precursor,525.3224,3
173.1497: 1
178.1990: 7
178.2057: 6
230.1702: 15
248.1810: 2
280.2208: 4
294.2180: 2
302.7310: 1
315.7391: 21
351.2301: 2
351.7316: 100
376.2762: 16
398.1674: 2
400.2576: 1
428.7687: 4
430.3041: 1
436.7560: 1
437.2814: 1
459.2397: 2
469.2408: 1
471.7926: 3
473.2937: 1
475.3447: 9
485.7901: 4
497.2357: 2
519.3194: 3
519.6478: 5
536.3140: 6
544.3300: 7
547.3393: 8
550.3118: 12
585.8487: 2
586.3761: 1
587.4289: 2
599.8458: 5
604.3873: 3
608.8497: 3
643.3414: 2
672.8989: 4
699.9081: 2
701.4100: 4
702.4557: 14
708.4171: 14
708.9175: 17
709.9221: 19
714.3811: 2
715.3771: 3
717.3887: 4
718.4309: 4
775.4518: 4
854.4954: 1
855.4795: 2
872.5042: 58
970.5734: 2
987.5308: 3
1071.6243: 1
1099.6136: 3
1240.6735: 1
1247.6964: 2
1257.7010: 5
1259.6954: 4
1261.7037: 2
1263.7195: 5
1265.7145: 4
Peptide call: [+229.1629]-K[+229.1629]DPGNEVK[+229.1629]
Certainty: confident
Precursor mass error: +0.6 ppm | Intensity explained: 63% | Bond coverage: 7 of 7 | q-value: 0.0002 | Protein match: Enoyl-CoA delta isomerase 2 (Eci2, Q9WUR2) | Species: Mus musculus
Peak identities:
230.1702  whole tag
294.2180  b1²⁺
351.7316  b2²⁺
376.2762  y1
398.1674  PGNE internal
400.2576  b3²⁺
428.7687  b4²⁺
436.7560  y6²⁺
475.3447  y2
485.7901  b5²⁺
497.2357  PGNEV internal
519.3194  prec-H2O³⁺
519.6478  prec-NH3³⁺
550.3118  b6²⁺
586.3761  y3-H2O
587.4289  b1
599.8458  b7²⁺
604.3873  y3
701.4100  y4-NH3
702.4557  b2
718.4309  y4
775.4518  y5
854.4954  y6-H2O
855.4795  y6-NH3
872.5042  y6
970.5734  b5
987.5308  y7
1071.6243  a6
1099.6136  b6

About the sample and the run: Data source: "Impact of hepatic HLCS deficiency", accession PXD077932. Sample: Mus musculus. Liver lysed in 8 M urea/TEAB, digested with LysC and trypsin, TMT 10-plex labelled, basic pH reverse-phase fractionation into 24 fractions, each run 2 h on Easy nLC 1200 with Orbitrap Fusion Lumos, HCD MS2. The peptides result from digestion with trypsin. MS/MS on Orbitrap Fusion Lumos, fragmentation by HCD.